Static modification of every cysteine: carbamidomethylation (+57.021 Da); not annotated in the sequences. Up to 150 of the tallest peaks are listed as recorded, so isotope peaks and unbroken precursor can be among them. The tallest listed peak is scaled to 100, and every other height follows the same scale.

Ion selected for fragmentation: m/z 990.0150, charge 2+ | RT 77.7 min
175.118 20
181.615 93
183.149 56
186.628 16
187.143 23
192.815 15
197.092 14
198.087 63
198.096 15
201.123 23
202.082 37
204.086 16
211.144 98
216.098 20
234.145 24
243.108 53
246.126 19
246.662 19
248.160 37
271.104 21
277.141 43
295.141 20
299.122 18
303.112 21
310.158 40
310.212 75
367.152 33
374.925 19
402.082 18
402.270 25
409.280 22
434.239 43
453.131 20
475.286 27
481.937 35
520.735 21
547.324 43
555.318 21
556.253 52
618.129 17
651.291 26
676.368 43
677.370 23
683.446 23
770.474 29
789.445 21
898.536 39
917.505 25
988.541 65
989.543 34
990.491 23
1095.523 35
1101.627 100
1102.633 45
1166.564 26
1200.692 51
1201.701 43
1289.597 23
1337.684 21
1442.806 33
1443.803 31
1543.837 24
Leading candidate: SNSFTNQVLAQIELWTK
How sure: confident, 99%
Modified residues: none
Formula: C89H139N23O28
Monoisotopic mass: 1978.0160 Da
Precursor mass error: -0.3 ppm
Share of listed intensity explained: 30%
Backbone bonds with an ion: 11 of 16
Protein's organism: Drosophila melanogaster
Observed mass: 1978.015 Da
Stretches of unproven order: S1-N2, S3-F4, N6-Q7, L9-A10, T16-K17
Interpreted peaks: 202.082 -> b2, 248.160 -> y2, 271.104 -> b3-18, 434.239 -> y3, 547.324 -> y4, 676.368 -> y5, 677.370 -> y5 isotope, 789.445 -> y6, 917.505 -> y7, 1101.627 -> y9, 1102.633 -> y9 isotope, 1200.692 -> y10, 1201.701 -> y10 isotope, 1442.806 -> y12, 1443.803 -> y12 isotope, 1543.837 -> y13

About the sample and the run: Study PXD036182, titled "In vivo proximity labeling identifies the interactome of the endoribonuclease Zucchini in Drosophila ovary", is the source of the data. The sample was obtained from Drosophila melanogaster. Experimental condition: material: ovary; extract: streptavidin-enriched biotinylated peptides. Proteins were cut into peptides with trypsin. Spectra were recorded on Orbitrap Eclipse using HCD fragmentation.